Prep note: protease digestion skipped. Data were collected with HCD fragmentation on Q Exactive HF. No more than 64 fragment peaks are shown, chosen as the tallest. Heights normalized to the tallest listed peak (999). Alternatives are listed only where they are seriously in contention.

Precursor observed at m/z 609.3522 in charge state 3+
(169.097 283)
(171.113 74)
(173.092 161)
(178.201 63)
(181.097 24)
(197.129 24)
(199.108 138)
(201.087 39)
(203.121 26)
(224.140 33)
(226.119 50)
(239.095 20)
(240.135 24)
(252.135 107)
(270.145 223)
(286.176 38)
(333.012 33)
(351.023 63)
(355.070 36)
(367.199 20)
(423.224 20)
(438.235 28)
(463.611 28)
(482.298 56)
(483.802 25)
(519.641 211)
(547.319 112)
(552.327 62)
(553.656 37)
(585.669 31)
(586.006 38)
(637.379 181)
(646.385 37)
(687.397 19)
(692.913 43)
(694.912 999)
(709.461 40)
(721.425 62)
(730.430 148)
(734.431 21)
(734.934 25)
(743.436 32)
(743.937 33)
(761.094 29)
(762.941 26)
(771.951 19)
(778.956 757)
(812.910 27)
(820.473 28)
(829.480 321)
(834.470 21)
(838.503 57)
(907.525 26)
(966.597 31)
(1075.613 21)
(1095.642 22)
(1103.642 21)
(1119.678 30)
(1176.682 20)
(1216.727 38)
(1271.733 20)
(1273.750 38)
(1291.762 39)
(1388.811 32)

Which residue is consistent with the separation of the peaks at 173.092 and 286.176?
Gap: 113.084 | Match: leucine or isoleucine (L/I) | Residue mass: 113.084

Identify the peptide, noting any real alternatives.
APTPAPPVEKEVKPVIGP
Posterior probability: 99%

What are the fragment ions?
169.097 = b2 | 171.113 = IG internal | 173.092 = y2 | 181.097 = PT-18 internal | 197.129 = PV internal | 199.108 = PT internal | 252.135 = b3-18 | 270.145 = b3 | 286.176 = y3 | 367.199 = b4 | 423.224 = PPVE internal | 438.235 = b5 | 482.298 = y5 | 483.802 = y9^2 | 519.641 = y15^3 | 637.379 = y12-18^2 | 646.385 = y12^2 | 694.912 = y13^2 | 709.461 = y7 | 721.425 = y14-18^2 | 730.430 = y14^2 | 778.956 = y15^2 | 820.473 = y16-18^2 | 829.480 = y16^2 | 838.503 = y8 | 966.597 = y9 | 1095.642 = y10 | 1273.750 = y12-18 | 1291.762 = y12 | 1388.811 = y13